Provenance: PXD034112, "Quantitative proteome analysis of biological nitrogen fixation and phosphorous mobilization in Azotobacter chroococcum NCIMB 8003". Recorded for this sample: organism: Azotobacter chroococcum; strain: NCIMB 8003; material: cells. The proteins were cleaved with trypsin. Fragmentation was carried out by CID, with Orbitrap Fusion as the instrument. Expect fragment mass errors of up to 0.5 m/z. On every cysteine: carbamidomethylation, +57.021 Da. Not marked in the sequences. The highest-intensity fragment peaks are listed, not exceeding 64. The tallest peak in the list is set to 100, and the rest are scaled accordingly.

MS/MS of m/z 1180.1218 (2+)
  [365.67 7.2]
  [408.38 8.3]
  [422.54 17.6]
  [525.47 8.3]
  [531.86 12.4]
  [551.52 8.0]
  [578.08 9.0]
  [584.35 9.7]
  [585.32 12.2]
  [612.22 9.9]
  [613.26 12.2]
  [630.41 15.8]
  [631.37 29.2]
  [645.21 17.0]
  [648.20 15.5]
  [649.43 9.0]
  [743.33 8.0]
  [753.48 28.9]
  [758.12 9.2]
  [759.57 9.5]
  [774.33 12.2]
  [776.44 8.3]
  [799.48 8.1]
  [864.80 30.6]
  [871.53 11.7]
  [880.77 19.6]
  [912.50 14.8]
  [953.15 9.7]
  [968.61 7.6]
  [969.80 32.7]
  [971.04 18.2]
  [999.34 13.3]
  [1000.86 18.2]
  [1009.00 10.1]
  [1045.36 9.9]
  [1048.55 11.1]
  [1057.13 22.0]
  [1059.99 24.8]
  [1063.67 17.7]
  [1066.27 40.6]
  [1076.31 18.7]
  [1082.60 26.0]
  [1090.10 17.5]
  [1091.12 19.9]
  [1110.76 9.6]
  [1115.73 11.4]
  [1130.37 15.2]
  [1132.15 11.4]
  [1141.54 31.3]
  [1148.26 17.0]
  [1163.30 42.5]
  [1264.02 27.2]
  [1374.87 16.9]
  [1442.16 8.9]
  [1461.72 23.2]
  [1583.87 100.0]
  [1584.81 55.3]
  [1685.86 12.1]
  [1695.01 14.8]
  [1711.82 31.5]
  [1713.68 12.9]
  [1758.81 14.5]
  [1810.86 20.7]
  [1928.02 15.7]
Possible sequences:
1. QYEKVQPYLQNNTPAPAIER (90%)
Formula: C105H163N29O33
Mass error: +13.7 ppm
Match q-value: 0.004
Residues whose order the peaks leave open: Q1-E3, P7-Q10, N12-T13, P14-A15, P16-R20
Peak labels: 585.32 [y5] | 630.41 [b5-H2O] | 631.37 [b5-NH3] | 753.48 [y7] | 776.44 [b6] | 968.61 [y9] | 969.80 [y17 2+] | 1082.60 [y10] | 1583.87 [y14] | 1584.81 [y14 isotope] | 1685.86 [b14-H2O] | 1711.82 [y15] | 1810.86 [y16]